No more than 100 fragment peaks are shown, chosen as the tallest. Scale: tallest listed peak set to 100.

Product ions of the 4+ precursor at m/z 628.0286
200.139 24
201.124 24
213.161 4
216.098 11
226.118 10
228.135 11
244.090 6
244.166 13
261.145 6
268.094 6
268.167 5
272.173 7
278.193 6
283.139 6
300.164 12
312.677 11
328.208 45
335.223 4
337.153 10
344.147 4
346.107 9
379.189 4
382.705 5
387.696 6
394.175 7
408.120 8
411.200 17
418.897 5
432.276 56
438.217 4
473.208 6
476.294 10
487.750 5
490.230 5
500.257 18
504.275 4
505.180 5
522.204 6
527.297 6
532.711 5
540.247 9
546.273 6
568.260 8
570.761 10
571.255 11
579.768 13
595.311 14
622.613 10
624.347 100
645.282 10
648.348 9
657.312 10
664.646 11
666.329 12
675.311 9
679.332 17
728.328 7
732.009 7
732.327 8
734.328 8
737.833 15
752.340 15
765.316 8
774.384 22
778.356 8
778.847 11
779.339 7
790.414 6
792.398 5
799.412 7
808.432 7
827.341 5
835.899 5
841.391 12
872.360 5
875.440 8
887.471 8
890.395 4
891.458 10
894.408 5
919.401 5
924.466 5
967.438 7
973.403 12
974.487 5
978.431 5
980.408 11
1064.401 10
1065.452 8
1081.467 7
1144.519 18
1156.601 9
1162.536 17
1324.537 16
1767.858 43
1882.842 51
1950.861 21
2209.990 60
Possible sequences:
* TVET[Phospho]R[Label:13C(6)]DGQVINETSQHHDDLE 0.85
Mass error: -0.3 ppm
Share of listed intensity explained: 11%
Bond coverage: 8 of 20
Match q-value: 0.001
Neutral mass: 2508.085 Da
Peaks accounted for: 261.145 -> y2, 765.316 -> y6, 980.408 -> y8, 1081.467 -> y9, 1324.537 -> y11, 201.124 -> b2, 337.153 -> b5++, 973.403 -> b8, 532.711 -> y9-NH3++, 827.341 -> b7-H2O, 875.440 -> b8-H3PO4, 438.217 -> b8-H3PO4++, 974.487 -> b9-H3PO4, 487.750 -> b9-H3PO4++

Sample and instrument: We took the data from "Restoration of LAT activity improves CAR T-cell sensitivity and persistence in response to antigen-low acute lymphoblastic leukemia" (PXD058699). Taxonomy: Homo sapiens. The digest was prepared with trypsin. MS used: Q Exactive HF-X. Charge deconvolution was applied to those fragments whose charge was readable.